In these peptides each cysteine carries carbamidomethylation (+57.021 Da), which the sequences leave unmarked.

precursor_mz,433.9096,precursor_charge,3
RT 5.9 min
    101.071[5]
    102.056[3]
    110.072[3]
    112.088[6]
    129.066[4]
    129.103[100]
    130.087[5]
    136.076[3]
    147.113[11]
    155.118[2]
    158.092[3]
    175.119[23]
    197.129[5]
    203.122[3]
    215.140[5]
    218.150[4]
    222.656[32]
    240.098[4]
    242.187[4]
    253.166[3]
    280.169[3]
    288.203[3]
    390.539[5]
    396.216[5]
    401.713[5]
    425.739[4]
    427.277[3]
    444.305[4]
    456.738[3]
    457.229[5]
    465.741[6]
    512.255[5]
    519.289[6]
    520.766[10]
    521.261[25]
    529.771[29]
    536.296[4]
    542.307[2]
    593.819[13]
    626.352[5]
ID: LKQQNEDLRR 99%
Formula: C53H94N20O18
Theoretical neutral mass: 1298.7055 Da
Precursor error: +1.1 ppm
From protein: Alpha-(1,6)-fucosyltransferase (Fut8, Q9WTS2)
Observed mass: 1298.707 Da
Marked peaks: 101.071: immonium Q, 102.056: immonium E, 112.088: immonium R-17, 158.092: y1-17, 175.119: y1, 222.656: y3(2+), 242.187: b2, 280.169: y4(2+), 396.216: y9(3+), 401.713: y6(2+), 427.277: y3-17, 444.305: y3, 456.738: y7-18(2+), 457.229: y7-17(2+), 465.741: y7(2+), 520.766: y8-18(2+), 521.261: y8-17(2+), 529.771: y8(2+), 542.307: y4-17, 593.819: y9(2+)

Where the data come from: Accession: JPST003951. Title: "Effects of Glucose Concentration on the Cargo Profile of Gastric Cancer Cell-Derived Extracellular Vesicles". Organism(s): Mus musculus. EVs isolated from conditioned media of GAN-KP cells; proteins analysed by LC-MS/MS on a Q Exactive and searched against SwissProt Mus musculus. Recorded for this sample: strain: GAN-KP gastric cancer cells; material: extracellular vesicles from conditioned medium. Peptides were produced with trypsin as the protease. Mass spectrometer: Q Exactive.